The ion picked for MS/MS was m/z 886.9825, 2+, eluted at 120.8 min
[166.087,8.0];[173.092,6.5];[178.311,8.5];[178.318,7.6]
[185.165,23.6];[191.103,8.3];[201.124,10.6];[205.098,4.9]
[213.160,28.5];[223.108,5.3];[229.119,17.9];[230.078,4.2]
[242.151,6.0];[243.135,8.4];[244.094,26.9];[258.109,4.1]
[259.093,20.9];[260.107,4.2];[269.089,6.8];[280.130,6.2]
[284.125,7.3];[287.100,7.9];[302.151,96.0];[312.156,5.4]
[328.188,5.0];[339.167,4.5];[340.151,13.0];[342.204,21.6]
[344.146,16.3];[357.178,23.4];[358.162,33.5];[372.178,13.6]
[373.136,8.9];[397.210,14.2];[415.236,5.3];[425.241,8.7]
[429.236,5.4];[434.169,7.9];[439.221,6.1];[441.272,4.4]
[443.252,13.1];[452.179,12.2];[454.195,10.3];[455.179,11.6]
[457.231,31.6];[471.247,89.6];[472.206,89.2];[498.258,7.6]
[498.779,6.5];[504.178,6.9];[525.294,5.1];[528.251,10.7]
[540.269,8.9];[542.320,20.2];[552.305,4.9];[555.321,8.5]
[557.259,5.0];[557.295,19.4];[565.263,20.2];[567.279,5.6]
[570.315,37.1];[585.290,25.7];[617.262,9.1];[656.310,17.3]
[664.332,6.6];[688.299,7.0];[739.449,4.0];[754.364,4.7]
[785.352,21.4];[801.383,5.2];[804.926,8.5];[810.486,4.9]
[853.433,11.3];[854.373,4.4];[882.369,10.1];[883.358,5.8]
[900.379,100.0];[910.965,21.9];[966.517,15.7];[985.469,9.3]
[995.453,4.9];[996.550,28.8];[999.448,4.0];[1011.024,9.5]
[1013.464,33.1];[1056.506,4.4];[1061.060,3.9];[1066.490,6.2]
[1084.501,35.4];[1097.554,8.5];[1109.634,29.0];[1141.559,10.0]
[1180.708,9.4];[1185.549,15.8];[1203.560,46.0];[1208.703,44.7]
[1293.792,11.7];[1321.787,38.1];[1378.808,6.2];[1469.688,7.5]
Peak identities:
  166.087 y1
  223.108 y2
  280.130 y3
  452.179 y5
  565.263 y6
  664.332 y7
  739.449 b6
  810.486 b7
  996.550 b9
  498.779 b9^2
  1109.634 b10
  555.321 b10^2
  1208.703 b11
  1321.787 b12
  1378.808 b13
  205.098 y2-18
  434.169 y5-18
  1180.708 a11
  1293.792 a12
Candidate: ILERLNAGEIVIGDGGF
Estimated confidence: 0.90
Modifications: none
Calculated mass: 1771.9468 Da
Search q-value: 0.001
From protein: Betaine--homocysteine S-methyltransferase 1 (BHMT, Q93088)
Protein positions: 13-29
Measured neutral mass: 1771.950 Da
Specificity: one end was not made by the enzyme
Residues whose order the peaks leave open: I1-N6, G8-E9

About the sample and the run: The sample is from Homo sapiens. Conditions of this sample: method: Orbitrap Fusion Lumos, chymotrypsin digest, EThcD. Proteolysis was carried out with chymotrypsin. Peptides were fragmented with HCD.